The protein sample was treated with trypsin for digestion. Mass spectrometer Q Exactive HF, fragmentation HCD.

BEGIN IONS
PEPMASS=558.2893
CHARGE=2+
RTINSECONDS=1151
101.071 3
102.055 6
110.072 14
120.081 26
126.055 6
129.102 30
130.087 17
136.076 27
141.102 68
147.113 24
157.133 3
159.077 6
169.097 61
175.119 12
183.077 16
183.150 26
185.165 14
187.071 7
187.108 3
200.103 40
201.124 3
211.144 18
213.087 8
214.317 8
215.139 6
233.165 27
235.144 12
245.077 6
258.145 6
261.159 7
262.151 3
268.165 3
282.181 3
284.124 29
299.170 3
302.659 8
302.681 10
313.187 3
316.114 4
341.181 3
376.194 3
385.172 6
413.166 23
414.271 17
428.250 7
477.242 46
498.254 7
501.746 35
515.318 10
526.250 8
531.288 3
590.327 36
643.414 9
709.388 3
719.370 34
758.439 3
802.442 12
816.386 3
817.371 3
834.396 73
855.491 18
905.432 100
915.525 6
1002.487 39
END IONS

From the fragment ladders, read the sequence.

The 2+ precursor at m/z 558.2893 corresponds to a neutral mass of 1114.564 Da.

The y-ion series, read from the C-terminus, with a start of 19.018 (water plus a proton):
y1 175.119: +156.101 = R
y2 262.151: +87.032 = S
y3 376.194: +114.043 = N
y4 477.242: +101.048 = T
y5 590.327: +113.085 = L/I
y6 719.370: +129.043 = E
y7 834.396: +115.026 = D
y8 905.432: +71.036 = A
y9 1002.487: +97.055 = P
From the last y ion to the whole peptide (MH+): 113.08 = L/I

b ions in order from the N-terminus, measured from a proton (1.007):
b2 211.144: +210.137 = perhaps L/I + P (order unknown)
b3 282.181: +71.037 = A
b5 526.250: +244.069 = perhaps D + E, or M(+15.99) + P (order unknown)

Matched to IPADEITNSR, 1114.562 Da calc. The mass differences alone cannot distinguish L from I.

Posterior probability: 99%
Peak assignments:
m/z 175.119: y1
m/z 262.151: y2
m/z 376.194: y3
m/z 477.242: y4
m/z 590.327: y5
m/z 719.370: y6
m/z 834.396: y7
m/z 905.432: y8
m/z 1002.487: y9
m/z 501.746: y9++
m/z 211.144: b2
m/z 282.181: b3
m/z 526.250: b5
m/z 816.386: y7-H2O
m/z 817.371: y7-NH3
m/z 183.150: a2
m/z 498.254: a5
m/z 141.102: internal-PA-CO
m/z 159.077: internal-AD-CO
m/z 169.097: internal-PA
m/z 187.071: internal-AD
m/z 215.139: internal-IT
m/z 245.077: internal-DE
m/z 284.124: internal-PAD
m/z 316.114: internal-ADE
m/z 413.166: internal-PADE
m/z 102.055: imm(E)